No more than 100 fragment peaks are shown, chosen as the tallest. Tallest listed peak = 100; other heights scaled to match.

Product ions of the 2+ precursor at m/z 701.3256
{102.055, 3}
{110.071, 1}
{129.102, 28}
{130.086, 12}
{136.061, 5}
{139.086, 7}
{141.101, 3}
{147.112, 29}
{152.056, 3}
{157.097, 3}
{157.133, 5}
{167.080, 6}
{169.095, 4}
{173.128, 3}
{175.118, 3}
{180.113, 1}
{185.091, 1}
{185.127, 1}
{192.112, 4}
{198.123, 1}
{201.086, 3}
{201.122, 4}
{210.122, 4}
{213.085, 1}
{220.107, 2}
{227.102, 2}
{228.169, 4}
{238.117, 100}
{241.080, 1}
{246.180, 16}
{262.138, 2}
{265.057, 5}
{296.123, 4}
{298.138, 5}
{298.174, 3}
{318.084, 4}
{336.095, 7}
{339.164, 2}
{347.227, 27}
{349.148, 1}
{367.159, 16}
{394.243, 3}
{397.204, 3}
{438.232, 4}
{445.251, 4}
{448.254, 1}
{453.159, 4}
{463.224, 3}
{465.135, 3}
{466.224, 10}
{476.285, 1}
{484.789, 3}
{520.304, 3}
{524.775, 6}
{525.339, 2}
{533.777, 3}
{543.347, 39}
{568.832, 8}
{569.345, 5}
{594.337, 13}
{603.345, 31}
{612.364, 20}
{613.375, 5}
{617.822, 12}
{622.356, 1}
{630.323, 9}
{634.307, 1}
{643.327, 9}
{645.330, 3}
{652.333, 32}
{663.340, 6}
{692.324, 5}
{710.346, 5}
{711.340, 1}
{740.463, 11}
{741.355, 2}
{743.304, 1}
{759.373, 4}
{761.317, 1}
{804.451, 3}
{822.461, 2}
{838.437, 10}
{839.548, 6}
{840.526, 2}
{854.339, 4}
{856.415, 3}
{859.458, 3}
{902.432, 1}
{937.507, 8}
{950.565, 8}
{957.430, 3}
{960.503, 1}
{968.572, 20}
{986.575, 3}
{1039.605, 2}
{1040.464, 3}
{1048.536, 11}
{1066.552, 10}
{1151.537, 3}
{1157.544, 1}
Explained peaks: 147.112 y1 +K | 246.180 y2 +V | 347.227 y3 +T | 543.347 y5 +PV | 710.346 y6 +S[Phospho] | 838.437 y7 +K | 937.507 y8 +V | 1066.552 y9 +E | 533.777 y9(2+) | 617.822 y11(2+) +PA | 265.057 b2 +S[Phospho]P | 336.095 b3 +A | 465.135 b4 +E | 129.102 y1-H2O | 130.086 y1-NH3 | 228.169 y2-H2O | 525.339 y5-H2O | 612.364 y6-H3PO4 | 740.463 y7-H3PO4 | 968.572 y9-H3PO4 | 1048.536 y9-H2O | 484.789 y9-H3PO4(2+) | 524.775 y9-H2O(2+) | 1039.605 y10-H3PO4 | 520.304 y10-H3PO4(2+) | 568.832 y11-H3PO4(2+) | 167.080 b2-H3PO4 | 238.117 b3-H3PO4 | 318.084 b3-H2O | 367.159 b4-H3PO4 | 466.224 b5-H3PO4 | 761.317 b7-H3PO4 | 957.430 b9-H3PO4 | 1157.544 b11-H3PO4 | 652.333 precursor-H3PO4(2+) | 141.101 PA-CO internal | 169.095 PA internal | 173.128 VT-CO internal | 201.086 AE internal | 201.122 VT internal | 298.138 PAE internal | 298.174 PVT internal | 397.204 PAEV internal | 102.055 immonium E
Suggested sequence: S[Phospho]PAEVKS[Phospho]PVTVK (99%)
Calculated monoisotopic mass: 1400.6354 Da | Error: +0.9 ppm | Matched intensity: 70%

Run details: The study covers Macaca mulatta and Rattus norvegicus. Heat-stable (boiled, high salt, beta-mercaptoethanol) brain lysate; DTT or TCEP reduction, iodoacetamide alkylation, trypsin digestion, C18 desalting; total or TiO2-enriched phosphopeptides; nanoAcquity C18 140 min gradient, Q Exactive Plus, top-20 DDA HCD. The proteins had been digested by trypsin.